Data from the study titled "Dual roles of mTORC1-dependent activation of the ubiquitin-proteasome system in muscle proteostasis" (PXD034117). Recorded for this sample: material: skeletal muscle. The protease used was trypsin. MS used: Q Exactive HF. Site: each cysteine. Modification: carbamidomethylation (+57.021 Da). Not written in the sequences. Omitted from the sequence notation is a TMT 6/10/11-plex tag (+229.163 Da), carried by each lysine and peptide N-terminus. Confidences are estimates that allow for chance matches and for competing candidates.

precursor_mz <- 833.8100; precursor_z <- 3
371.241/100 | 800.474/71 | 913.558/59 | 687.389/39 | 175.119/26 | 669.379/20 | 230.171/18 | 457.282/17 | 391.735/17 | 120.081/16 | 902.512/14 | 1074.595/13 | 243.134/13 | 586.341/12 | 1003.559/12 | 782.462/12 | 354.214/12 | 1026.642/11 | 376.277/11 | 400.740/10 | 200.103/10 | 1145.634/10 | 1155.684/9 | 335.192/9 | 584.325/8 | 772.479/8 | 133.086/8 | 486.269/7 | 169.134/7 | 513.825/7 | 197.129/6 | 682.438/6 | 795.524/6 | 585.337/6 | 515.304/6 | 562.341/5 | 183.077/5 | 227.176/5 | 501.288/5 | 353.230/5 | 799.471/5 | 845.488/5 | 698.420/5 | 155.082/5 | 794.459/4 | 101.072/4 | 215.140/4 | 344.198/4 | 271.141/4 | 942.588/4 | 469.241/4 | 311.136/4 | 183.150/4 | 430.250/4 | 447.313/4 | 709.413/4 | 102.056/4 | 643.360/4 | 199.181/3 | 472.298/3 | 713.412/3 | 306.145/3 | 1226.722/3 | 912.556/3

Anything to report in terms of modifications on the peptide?
No, none to report.

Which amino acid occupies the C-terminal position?
The residue is arginine (R).

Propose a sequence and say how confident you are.
  PSTATLLLEAQAATGFLVDPVR - 99%

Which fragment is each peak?
101.072 Imm-Q | 102.056 Imm-E | 120.081 Imm-F | 169.134 int(PV-CO) | 175.119 y1 | 197.129 int(PV) | 199.181 int(LL-CO) | 200.103 int(AQ) | 215.140 int(TL) | 227.176 int(LL) | 230.171 intact tag | 243.134 int(LE) | 271.141 int(AQA) | 306.145 int(TGF) | 353.230 y3-H2O | 354.214 y3-NH3 | 371.241 y3 | 469.241 y4-NH3 | 486.269 y4 | 515.304 b3 | 585.337 y5 | 586.341 b4 | 669.379 b5-H2O | 687.389 b5 | 698.420 y6 | 772.479 a6 | 782.462 b6-H2O | 800.474 b6 | 845.488 y7 | 902.512 y8 | 913.558 b7 | 1003.559 y9 | 1026.642 b8 | 1074.595 y10 | 1145.634 y11 | 1155.684 b9 | 1226.722 b10

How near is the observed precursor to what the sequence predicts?
Since the calculated m/z is 833.8055, the error works out to +5.4 ppm.

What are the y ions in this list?
y1, y3, y4, y5, y6, y7, y8, y9, y10 and y11.

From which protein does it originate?
Plectin (Plec, Q9QXS1), residues 3526 to 3547.

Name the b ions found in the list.
b3, b4, b5, b6, b7, b8, b9 and b10.